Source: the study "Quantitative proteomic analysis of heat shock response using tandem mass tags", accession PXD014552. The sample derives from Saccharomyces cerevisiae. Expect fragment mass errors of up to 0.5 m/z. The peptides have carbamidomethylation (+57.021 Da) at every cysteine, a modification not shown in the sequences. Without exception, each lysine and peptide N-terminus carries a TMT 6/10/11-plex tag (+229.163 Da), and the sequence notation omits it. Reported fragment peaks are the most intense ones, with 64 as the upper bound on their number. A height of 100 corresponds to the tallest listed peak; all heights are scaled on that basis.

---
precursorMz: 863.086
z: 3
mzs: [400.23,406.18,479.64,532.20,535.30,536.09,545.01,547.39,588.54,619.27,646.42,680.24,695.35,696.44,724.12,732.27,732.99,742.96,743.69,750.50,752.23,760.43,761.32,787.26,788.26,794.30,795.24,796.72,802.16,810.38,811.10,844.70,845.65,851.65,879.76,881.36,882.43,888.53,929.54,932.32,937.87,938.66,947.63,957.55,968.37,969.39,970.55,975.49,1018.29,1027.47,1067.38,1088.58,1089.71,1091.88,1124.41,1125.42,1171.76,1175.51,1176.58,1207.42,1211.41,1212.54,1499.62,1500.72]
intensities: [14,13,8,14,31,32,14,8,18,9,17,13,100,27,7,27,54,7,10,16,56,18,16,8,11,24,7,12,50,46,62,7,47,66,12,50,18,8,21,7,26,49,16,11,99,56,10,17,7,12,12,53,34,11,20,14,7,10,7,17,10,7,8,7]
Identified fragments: y3 +CAR at 406.18, y4 +E at 535.30, y5 +C at 695.35, y6 +V at 794.30, y7 +S at 881.36, y8 +S at 968.37, y9 +V at 1067.38, y10 +G at 1124.41, y11 +S at 1211.41, y14 +SSN at 1499.62, y14(2+) at 750.50, b2 +AV at 400.23, b3 +F at 547.39, b4 +V at 646.42, b5 +N at 760.43, b8 +GGT at 975.49, b9 +I at 1088.58, b9(2+) at 545.01, b10 +S at 1175.51, b10(2+) at 588.54, b13(2+) +SNS at 732.27, b15(2+) +GV at 810.38, b19(2+) at 1027.47, b20(2+) +E at 1091.88, b21(2+) +C at 1171.76, b22(2+) +A at 1207.42, b8-H2O at 957.55, b17-H2O(2+) at 888.53, y5 13C at 696.44, y6 13C at 795.24, y7 13C at 882.43, y8 13C at 969.39, b9 13C at 1089.71, y10 13C at 1125.42, b10 13C at 1176.58, y11 13C at 1212.54, y14 13C at 1500.72
Best match: AVFVNGGTISSNSGVSSVCECAR [99%]
Modified residues: only the fixed ones | Theoretical neutral mass: 2586.2369 Da | Intensity explained: 58% | From protein: Translation initiation factor eIF2B subunit beta (GCD7, P32502) | Position in protein: 264-286 | Precursor neutral mass: 2586.236 Da | Stretches of unproven order: A1-V2, G6-T8, S11-N12